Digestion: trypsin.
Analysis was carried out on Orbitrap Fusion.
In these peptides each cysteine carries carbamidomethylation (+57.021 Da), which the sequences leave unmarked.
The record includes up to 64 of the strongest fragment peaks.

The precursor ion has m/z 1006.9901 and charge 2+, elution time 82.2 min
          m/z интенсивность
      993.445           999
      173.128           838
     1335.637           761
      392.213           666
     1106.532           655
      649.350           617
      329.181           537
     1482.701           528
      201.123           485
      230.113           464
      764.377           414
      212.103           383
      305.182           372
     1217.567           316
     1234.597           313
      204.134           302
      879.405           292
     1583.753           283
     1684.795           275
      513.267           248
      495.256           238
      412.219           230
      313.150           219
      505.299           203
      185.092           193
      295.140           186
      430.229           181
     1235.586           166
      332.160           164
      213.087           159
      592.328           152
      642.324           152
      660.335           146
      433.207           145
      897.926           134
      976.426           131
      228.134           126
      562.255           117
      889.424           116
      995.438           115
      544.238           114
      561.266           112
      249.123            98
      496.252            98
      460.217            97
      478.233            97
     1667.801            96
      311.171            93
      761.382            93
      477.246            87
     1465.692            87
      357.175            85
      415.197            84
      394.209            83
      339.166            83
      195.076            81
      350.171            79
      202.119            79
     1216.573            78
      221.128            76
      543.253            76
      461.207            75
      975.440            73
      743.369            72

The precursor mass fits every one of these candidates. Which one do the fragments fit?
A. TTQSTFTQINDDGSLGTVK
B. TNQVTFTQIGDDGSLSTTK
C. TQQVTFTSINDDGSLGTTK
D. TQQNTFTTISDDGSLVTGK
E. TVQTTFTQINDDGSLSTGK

Answer: E

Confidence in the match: almost certain, 99%
Peak identities:
ion	m/z
y2	204.13
y3	305.18
y4	392.21
y5	505.30
y6	592.33
y7	649.35
y8	764.38
y9	879.41
y10	993.45
y11	1106.53
y12	1234.60
y13	1335.64
y14	1482.70
y15	1583.75
y16	1684.80
b2	201.12
b3	329.18
b4	430.23
y10-18	975.44
y10-17	976.43
y12-18	1216.57
y12-17	1217.57
y17-18^2	897.93
b3-18	311.17
b4-18	412.22
b5-18	513.27
b6-18	660.34
b7-18	761.38
a2	173.13
internal QT-28	202.12
internal QT-18	212.10
internal TF-28	221.13
internal VQ	228.13
internal QT	230.11
internal TF	249.12
internal TTF-18	332.16
internal TTF	350.17
internal QTTF	478.23